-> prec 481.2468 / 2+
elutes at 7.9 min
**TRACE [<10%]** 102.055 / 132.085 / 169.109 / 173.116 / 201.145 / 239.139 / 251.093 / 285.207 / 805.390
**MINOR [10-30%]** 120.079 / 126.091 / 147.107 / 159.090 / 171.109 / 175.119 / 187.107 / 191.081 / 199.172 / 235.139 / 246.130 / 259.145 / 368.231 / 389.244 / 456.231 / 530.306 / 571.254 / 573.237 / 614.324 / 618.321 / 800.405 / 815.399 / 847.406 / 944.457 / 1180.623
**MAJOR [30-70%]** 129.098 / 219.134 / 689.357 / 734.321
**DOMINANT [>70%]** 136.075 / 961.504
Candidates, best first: none found
Precursor neutral mass: 960.479 Da

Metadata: The protease used was trypsin.